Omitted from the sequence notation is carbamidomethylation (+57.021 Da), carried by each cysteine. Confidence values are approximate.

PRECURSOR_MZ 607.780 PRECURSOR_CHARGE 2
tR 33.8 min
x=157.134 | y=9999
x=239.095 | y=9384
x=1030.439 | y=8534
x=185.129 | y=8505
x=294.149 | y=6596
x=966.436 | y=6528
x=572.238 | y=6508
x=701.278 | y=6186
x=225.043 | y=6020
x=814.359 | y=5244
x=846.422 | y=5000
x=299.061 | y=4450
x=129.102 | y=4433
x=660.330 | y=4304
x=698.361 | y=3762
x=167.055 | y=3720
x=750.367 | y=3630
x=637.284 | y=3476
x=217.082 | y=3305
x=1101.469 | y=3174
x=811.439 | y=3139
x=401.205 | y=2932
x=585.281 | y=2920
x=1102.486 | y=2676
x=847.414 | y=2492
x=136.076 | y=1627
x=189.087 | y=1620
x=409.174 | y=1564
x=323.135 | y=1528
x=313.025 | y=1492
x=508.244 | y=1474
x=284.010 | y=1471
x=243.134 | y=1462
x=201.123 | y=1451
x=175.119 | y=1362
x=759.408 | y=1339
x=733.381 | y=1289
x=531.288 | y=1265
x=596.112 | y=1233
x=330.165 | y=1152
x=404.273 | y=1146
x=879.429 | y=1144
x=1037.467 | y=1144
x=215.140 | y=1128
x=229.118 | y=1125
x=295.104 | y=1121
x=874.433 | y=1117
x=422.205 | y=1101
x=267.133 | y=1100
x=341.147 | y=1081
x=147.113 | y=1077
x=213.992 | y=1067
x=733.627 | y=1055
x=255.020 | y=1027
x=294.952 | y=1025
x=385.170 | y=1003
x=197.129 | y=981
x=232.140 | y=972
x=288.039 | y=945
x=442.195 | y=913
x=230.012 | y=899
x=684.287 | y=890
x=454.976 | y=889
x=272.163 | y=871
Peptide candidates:
1) LASELEYDM[Oxidation]K	90%
Modifications: oxidation on M9
Calculated monoisotopic mass: 1213.5537 Da
Intensity explained: 47%
Protein match: Condensin-2 complex subunit D3 (NCAPD3, P42695)
Position in protein: 1248-1257
Organism: Homo sapiens
Precursor neutral mass: 1213.545 Da
Ion assignments: 129.102 = y1-H2O, 136.076 = imm(Y), 147.113 = y1, 157.134 = a2, 185.129 = b2, 272.163 = b3, 294.149 = y2, 330.165 = SEL internal, 401.205 = b4, 409.174 = y3, 572.238 = y4, 637.284 = y5-CH4SO, 701.278 = y5, 750.367 = y6-CH4SO, 814.359 = y6, 966.436 = y8-CH4SO, 1030.439 = y8, 1101.469 = y9

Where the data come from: Sample source (organism): Homo sapiens. Peptides were fragmented with HCD.